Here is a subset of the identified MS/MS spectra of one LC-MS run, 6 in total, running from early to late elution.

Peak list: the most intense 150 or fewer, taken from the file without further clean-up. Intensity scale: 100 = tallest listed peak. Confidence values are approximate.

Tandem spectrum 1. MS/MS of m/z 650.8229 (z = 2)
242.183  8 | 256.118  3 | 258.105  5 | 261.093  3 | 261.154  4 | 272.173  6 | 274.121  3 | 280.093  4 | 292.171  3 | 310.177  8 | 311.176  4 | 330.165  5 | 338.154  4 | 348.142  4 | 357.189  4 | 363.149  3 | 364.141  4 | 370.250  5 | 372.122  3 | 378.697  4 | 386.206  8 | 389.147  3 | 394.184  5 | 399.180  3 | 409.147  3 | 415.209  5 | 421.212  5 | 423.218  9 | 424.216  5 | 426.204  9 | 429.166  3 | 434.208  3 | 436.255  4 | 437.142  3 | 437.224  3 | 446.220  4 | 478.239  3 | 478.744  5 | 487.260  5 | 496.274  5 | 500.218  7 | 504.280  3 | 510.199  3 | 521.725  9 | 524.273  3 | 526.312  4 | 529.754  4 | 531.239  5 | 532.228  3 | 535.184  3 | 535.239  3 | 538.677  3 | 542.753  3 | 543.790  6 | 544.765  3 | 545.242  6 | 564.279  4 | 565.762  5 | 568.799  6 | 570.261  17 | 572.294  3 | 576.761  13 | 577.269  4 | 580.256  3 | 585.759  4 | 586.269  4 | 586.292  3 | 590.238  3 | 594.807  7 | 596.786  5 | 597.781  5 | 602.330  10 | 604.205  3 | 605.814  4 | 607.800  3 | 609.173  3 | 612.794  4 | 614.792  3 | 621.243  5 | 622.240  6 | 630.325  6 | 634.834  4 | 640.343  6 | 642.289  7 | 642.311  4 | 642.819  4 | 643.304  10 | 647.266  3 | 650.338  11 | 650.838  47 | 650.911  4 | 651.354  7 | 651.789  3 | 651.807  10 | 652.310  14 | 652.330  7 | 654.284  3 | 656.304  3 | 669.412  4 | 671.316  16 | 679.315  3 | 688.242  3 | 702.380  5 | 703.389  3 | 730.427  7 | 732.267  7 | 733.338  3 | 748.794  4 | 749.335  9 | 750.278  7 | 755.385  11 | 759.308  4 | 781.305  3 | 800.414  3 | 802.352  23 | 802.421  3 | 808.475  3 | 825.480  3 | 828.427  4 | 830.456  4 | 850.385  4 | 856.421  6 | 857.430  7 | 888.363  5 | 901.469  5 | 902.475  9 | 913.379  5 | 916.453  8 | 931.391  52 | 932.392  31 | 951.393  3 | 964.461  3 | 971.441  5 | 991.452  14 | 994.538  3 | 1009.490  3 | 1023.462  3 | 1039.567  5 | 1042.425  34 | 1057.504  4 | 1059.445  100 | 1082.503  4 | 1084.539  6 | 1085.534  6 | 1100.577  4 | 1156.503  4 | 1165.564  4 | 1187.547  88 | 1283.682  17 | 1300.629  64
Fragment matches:
310.177: y2
570.261: y4
671.316: y5
802.352: y6
931.391: y7
1059.445: y8
1187.547: y9
242.183: b2
370.250: b3
630.325: b5
991.452: b8
421.212: y3-H2O
654.284: y5-NH3
913.379: y7-H2O
1042.425: y8-NH3
521.725: y8-NH3(2+)
585.759: y9-NH3(2+)
357.189: b6-H2O(2+)
602.330: a5
642.311: precursor-NH3(2+)
1300.629: precursor
261.093: internal-EM
386.206: internal-KQE
389.147: internal-QEM
932.392: y7 iso1
Peptide matches:
  IKQEMTMEYK | 99%
Precursor error: +8.4 ppm | Matched intensity: 45% | Backbone bonds with an ion: 7 of 9 | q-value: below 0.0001 | Protein match: Centrosomal protein of 63 kDa (CEP63, Q96MT8) | Location: 88-97

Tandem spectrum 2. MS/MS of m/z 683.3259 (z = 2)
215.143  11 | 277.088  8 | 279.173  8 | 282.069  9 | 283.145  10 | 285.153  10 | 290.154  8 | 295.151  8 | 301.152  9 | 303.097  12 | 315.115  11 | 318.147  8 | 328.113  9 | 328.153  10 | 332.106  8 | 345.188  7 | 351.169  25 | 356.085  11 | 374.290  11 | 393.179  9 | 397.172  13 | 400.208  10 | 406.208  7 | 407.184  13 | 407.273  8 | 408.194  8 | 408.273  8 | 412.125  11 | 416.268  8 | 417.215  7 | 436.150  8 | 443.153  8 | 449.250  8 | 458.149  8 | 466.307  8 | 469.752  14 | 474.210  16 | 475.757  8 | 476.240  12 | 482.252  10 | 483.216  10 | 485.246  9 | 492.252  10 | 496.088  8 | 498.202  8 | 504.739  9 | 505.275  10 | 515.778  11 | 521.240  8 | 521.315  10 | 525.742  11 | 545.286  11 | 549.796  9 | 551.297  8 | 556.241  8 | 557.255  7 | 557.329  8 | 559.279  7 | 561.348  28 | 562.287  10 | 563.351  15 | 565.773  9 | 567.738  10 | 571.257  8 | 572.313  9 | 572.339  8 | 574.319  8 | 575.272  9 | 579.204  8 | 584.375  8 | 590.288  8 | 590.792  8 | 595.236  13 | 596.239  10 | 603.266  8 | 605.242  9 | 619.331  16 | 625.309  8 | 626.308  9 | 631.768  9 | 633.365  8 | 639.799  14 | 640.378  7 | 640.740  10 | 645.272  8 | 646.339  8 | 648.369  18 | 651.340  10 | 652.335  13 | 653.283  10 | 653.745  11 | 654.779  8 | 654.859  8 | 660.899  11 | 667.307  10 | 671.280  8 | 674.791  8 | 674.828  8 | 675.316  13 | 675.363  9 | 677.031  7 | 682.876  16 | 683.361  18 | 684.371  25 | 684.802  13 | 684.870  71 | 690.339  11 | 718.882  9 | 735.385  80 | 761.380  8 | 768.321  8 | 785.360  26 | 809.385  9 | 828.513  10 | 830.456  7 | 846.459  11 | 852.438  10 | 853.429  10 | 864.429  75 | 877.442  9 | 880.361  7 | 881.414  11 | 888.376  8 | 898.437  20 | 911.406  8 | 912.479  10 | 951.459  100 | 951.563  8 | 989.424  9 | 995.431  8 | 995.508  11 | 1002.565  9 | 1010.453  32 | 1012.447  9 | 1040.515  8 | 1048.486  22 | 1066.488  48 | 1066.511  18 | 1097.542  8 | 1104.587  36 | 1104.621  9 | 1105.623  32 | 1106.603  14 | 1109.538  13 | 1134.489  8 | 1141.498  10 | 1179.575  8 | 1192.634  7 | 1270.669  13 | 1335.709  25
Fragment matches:
735.385: y6
864.429: y7
951.459: y8
1066.488: y9
1179.575: y10
590.288: y10(2+)
1048.486: y9-H2O
397.172: b4-H2O
590.792: y10(2+) iso1
Peptide matches:
  EGIDSEC(+71.04)GPFIK | 99%
Precursor error: +6.6 ppm | Matched intensity: 19% | Backbone bonds with an ion: 5 of 11 | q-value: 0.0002 | Protein match: Tyrosine-protein kinase JAK1 (JAK1, P23458) | Location: 725-736

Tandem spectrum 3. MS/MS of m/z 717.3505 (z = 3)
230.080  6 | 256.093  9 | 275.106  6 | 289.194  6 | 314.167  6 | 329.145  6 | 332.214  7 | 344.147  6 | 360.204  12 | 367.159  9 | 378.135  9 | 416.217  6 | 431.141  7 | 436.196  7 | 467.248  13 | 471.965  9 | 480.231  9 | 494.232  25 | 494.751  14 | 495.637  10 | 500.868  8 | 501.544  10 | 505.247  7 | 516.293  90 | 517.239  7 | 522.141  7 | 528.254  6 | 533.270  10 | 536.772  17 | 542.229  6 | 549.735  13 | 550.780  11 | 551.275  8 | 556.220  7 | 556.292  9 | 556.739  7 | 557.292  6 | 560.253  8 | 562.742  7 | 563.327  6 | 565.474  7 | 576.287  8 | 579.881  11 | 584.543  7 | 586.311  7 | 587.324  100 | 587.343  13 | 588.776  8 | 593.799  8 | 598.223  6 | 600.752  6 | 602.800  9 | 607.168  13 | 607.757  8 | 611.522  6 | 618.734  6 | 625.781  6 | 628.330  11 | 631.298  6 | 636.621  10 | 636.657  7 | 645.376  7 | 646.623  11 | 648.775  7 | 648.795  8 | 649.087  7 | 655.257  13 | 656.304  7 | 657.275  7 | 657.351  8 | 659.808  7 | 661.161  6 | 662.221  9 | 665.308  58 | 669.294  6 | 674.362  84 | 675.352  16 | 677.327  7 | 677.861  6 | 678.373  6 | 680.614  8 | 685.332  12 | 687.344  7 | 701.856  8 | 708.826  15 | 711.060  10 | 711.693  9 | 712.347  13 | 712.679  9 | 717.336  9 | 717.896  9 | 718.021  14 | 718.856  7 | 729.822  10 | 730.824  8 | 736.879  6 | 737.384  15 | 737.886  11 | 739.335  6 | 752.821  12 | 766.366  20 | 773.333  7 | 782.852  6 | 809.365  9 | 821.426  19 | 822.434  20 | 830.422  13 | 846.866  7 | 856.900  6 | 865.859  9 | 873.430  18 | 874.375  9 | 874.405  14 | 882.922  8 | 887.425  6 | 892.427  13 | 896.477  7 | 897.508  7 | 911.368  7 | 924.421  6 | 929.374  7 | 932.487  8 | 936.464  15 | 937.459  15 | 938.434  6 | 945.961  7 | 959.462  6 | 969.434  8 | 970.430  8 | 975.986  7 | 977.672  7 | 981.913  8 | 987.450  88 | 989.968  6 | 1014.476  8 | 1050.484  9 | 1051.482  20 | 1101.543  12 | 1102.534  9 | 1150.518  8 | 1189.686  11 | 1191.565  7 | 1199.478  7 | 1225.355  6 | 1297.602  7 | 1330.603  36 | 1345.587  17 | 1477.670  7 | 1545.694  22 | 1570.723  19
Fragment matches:
360.204: y3
516.293: y5
587.324: y6
674.362: y7
821.426: y8
936.464: y9
1050.484: y10
556.292: b5
685.332: b6
873.430: b8
987.450: b9
494.232: b9(2+)
550.780: b10(2+)
665.308: b12(2+)
517.239: y10-NH3(2+)
959.462: y18-H2O(2+)
969.434: b9-H2O
656.304: b12-H2O(2+)
729.822: b13-H2O(2+)
1545.694: b14-H2O
809.365: b15-NH3(2+)
887.425: b17-NH3(2+)
230.080: internal-ND
416.217: internal-TSNI
557.292: b5 iso1
822.434: y8 iso1
937.459: y9 iso1
970.430: b9-H2O iso1
Peptide matches:
  LTGFHETSNINDFSAGVANR | 99%
Precursor error: +5.0 ppm | Matched intensity: 39% | Backbone bonds with an ion: 11 of 19 | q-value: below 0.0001 | Protein match: Glutamine synthetase (GLUL, P15104) | Location: 300-319

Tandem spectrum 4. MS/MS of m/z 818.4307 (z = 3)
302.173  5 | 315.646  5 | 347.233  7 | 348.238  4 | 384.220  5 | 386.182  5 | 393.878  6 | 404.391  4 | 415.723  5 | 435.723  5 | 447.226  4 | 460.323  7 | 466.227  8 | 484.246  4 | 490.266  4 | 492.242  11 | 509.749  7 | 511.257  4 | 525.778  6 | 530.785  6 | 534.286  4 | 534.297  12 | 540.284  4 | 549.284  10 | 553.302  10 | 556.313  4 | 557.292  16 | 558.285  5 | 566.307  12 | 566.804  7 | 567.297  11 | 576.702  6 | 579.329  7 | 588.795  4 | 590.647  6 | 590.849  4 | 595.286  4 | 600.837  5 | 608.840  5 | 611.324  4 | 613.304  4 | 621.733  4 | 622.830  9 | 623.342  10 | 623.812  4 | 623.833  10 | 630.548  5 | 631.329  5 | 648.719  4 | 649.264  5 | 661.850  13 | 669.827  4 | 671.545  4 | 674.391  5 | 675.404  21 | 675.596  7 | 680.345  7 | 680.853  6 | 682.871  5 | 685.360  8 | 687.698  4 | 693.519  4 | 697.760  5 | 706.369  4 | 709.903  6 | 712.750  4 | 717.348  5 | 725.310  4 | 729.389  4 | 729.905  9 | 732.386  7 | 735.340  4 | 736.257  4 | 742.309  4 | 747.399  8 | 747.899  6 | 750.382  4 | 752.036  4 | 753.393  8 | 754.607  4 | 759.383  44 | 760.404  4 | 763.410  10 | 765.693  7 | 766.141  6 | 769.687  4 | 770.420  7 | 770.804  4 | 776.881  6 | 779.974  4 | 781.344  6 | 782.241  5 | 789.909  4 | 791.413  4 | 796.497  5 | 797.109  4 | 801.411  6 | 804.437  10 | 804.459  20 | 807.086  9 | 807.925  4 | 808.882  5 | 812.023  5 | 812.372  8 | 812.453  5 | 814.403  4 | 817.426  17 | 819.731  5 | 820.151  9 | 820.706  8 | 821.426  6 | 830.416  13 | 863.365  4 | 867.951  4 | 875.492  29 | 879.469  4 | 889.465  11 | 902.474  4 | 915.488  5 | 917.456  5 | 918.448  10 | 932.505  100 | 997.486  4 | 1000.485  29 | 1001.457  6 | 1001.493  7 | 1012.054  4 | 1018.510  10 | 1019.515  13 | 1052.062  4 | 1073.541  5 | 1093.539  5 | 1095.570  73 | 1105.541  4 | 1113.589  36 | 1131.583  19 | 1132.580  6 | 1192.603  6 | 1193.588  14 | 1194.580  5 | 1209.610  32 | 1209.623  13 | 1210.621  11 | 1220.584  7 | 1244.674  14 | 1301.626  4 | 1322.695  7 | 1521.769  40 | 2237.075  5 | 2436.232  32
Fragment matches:
347.233: y3
675.404: y6
804.437: y7
875.492: y8
932.505: y9
1095.570: y10
1209.610: y11
1322.695: y12
661.850: y12(2+)
759.383: b6
830.416: b7
917.456: b8
1018.510: b9
509.749: b9(2+)
1131.583: b10
1244.674: b11
622.830: b11(2+)
1521.769: b13
789.909: b14(2+)
997.486: b18(2+)
915.488: y9-NH3
1192.603: y11-NH3
760.404: y14-NH3(2+)
1000.485: b9-H2O
1001.457: b9-NH3
1113.589: b10-H2O
557.292: b10-H2O(2+)
302.173: internal-STL
348.238: y3 iso1
1001.493: b9-H2O iso1
1132.580: b10 iso1
1210.621: y11 iso1
Peptide matches:
  KNQM(+15.99)QIASTLLNYGAETNIVTK | 99%
Precursor error: +2.9 ppm | Matched intensity: 44% | Backbone bonds with an ion: 13 of 21 | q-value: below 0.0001 | Protein match: Ankyrin-2 (ANK2, Q01484) | Location: 639-660

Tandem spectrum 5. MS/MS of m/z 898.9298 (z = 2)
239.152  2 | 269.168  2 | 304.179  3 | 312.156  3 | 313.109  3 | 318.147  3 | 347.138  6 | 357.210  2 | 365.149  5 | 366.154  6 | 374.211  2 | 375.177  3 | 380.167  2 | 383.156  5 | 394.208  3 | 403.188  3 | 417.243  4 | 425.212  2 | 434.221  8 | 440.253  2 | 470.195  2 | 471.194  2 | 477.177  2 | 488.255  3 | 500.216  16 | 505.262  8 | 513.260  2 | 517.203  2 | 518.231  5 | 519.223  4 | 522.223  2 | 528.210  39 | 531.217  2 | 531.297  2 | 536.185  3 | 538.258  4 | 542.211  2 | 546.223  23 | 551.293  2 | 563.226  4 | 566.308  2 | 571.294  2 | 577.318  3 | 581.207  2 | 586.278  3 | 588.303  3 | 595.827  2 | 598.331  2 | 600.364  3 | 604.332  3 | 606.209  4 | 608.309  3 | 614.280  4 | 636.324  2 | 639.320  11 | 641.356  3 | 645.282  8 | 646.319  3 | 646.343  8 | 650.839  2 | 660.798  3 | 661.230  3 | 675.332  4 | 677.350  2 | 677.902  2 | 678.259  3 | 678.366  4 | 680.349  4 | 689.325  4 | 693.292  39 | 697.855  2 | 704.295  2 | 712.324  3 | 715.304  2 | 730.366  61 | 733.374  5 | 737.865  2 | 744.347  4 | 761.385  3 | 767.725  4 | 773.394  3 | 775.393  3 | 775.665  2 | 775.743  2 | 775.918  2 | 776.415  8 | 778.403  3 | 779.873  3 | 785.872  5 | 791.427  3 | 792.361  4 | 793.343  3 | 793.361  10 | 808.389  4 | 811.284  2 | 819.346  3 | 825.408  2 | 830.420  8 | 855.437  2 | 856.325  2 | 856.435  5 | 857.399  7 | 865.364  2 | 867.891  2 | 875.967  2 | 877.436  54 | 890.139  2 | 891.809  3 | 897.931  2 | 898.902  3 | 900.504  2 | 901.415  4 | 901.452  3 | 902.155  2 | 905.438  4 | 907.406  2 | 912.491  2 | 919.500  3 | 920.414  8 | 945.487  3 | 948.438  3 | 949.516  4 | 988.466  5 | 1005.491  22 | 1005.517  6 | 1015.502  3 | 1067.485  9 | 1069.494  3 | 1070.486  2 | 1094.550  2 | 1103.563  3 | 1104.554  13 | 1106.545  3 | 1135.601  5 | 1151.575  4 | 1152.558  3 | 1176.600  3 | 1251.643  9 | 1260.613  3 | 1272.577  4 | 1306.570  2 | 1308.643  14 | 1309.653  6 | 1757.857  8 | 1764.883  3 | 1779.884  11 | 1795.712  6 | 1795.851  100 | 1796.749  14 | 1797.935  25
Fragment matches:
434.221: y3
505.262: y4
730.366: y6
877.436: y7
1005.491: y8
1104.554: y9
1251.643: y10
383.156: b4
546.223: b5
693.292: b6
792.361: b7
920.414: b8
1067.485: b9
988.466: y8-NH3
785.872: y13-H2O(2+)
365.149: b4-H2O
528.210: b5-H2O
Peptide matches:
  (-17.03)-QPSSYFVQFPQAMQR | 99%
Precursor error: +5.5 ppm | Matched intensity: 34% | Backbone bonds with an ion: 8 of 14 | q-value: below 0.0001 | Protein match: Kynurenine--oxoglutarate transaminase 1 (KYAT1, Q16773) | Location: 301-315

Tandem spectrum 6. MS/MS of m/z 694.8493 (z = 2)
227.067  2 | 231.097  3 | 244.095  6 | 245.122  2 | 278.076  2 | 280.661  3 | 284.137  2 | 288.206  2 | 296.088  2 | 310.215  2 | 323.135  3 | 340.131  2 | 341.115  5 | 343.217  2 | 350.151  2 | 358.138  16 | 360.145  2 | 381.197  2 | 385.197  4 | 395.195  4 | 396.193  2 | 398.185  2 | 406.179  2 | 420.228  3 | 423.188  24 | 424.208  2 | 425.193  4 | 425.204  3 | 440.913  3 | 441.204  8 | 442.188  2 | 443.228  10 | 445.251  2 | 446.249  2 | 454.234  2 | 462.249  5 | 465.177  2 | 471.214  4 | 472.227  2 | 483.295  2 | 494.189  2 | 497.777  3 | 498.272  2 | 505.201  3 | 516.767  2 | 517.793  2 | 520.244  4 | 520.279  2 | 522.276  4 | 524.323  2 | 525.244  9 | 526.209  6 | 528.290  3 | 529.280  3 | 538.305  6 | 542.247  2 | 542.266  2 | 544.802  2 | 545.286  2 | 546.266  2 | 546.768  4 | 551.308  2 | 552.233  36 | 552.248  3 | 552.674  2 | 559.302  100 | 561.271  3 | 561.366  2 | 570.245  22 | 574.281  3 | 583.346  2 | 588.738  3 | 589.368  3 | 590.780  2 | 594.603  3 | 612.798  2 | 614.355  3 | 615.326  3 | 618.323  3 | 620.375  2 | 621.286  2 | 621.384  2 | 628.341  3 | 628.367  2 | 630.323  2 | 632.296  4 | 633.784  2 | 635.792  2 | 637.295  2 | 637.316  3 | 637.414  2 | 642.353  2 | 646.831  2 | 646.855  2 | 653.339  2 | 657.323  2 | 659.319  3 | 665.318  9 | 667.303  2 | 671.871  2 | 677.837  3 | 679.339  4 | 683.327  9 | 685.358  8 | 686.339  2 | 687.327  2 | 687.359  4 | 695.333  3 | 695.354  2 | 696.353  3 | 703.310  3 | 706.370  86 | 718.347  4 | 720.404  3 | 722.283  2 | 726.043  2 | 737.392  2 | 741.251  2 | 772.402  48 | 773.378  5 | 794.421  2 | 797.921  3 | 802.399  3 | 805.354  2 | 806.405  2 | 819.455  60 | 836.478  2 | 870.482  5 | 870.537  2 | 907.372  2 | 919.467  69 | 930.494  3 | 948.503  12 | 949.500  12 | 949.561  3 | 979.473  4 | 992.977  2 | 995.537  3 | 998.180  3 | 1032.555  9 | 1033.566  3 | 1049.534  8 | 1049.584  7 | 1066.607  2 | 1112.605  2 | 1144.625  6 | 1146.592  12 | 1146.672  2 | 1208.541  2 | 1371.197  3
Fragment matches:
288.206: y2
462.249: y3
559.302: y4
706.370: y5
819.455: y6
948.503: y7
1049.534: y8
441.204: b4
570.245: b5
683.327: b6
542.266: y4-NH3
930.494: y7-H2O
516.767: y8-NH3(2+)
630.323: y10-H2O(2+)
423.188: b4-H2O
552.233: b5-H2O
665.318: b6-H2O
542.247: a5
686.339: precursor-NH3(2+)
231.097: internal-ET
949.500: y7 iso1
Peptide matches:
  (-17.03)-QVETELFPC(+71.04)LR | 99%
Precursor error: +2.5 ppm | Matched intensity: 44% | Backbone bonds with an ion: 7 of 10 | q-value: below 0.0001

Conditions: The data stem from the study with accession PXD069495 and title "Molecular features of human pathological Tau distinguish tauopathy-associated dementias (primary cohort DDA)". This sample is of Homo sapiens origin. The protein sample was treated with trypsin for digestion. For these measurements the instrument was timsTOF Pro.